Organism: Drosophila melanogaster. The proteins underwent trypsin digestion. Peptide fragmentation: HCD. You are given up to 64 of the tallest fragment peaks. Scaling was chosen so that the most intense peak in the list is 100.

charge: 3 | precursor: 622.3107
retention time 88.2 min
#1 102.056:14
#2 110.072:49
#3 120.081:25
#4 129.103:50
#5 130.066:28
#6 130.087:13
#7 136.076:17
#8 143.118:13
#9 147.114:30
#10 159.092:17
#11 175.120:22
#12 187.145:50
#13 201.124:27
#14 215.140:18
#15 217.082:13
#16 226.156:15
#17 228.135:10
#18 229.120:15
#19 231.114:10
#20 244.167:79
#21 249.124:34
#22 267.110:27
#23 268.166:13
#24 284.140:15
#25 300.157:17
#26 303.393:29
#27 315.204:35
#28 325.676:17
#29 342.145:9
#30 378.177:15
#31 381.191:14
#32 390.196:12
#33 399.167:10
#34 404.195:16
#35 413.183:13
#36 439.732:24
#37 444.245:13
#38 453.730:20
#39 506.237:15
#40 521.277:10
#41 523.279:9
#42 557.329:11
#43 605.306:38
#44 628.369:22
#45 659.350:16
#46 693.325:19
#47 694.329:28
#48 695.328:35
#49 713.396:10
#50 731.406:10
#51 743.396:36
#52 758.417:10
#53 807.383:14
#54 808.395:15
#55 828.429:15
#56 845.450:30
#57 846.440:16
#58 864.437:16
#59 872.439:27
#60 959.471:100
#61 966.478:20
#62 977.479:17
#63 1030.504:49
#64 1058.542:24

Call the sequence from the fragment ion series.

The neutral mass of the precursor (m/z 622.3107, 3+) is 1863.910 Da.

y series, read from the C-terminus, beginning at water plus a proton (19.018):
y1 147.114: +128.096 = K
y2 244.167: +97.053 = P
y3 315.204: +71.037 = A
y4 444.245: +129.041 = E
y5 557.329: +113.084 = L/I
y6 628.369: +71.040 = A
y7 743.396: +115.027 = D
y8 872.439: +129.043 = E
y9 959.471: +87.032 = S
y10 1058.542: +99.071 = V
Intact peptide (MH+) less the final y ion: 806.38 = a gap of unknown composition

b series, N-terminal residue first, counted from a proton (1.007):
b2 267.110: +266.103 = a mass that would fit E + H
b? 807.383: +540.273 = a gap of unknown composition

What the steps support is [266.103 Da][540.273 Da]VSEDALEAPK; they leave the rest open. I and L are not distinguished.

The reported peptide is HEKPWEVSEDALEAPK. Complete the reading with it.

- HE: calculated 266.102, observed 266.103
- KPWE: calculated 540.270, observed 540.273
Calculated mass 1863.900 Da; observed 1863.910 Da.

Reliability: 99%
Fragment assignments: 959.471 -> y9, 244.167 -> y2, 129.103 -> y1-18, 110.072 -> immonium H, 743.396 -> y7, 315.204 -> y3, 147.114 -> y1, 872.439 -> y8, 267.110 -> b2, 1058.542 -> y10, 628.369 -> y6, 453.730 -> b7(2+), 159.092 -> immonium W, 300.157 -> internal DAL, 864.437 -> y15(2+), 404.195 -> b6(2+), 226.156 -> y2-18, 378.177 -> b3-17, 102.056 -> immonium E, 807.383 -> b6, 130.087 -> y1-17, 444.245 -> y4, 413.183 -> internal PWE, 557.329 -> y5